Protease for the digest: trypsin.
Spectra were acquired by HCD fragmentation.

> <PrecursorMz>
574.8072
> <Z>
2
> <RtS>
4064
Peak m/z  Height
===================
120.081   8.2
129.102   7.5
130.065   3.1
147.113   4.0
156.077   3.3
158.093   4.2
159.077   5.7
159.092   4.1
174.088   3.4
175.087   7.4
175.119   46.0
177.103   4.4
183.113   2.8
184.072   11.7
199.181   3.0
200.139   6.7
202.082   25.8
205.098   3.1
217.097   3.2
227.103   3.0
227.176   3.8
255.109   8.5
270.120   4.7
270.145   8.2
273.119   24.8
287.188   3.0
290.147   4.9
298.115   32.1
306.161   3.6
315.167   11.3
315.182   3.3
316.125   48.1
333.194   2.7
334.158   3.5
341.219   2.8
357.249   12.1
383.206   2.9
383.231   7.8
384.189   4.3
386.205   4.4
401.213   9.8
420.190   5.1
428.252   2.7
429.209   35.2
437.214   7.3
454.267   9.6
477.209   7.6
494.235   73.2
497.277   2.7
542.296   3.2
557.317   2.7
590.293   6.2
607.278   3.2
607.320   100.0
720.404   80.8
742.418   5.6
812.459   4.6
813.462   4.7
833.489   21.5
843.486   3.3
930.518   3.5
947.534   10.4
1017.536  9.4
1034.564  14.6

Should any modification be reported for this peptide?
Yes, it has carbamylation on the N-terminus.

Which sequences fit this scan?
#1 (carb)-ASNLLLGFDR (0.99)

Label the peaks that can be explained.
* 175.119 = y1
* 290.147 = y2
* 437.214 = y3
* 494.235 = y4
* 607.320 = y5
* 720.404 = y6
* 833.489 = y7
* 947.534 = y8
* 1034.564 = y9
* 202.082 = b2
* 316.125 = b3
* 429.209 = b4
* 542.296 = b5
* 158.093 = y1-NH3
* 273.119 = y2-NH3
* 420.190 = y3-NH3
* 477.209 = y4-NH3
* 590.293 = y5-NH3
* 1017.536 = y9-NH3
* 184.072 = b2-H2O
* 298.115 = b3-H2O
* 174.088 = a2
* 401.213 = a4
* 177.103 = int GF-CO
* 199.181 = int LL-CO
* 205.098 = int GF
* 227.176 = int LL
* 315.167 = int SNL
* 341.219 = int NLL
* 428.252 = int SNLL
* 120.081 = imm F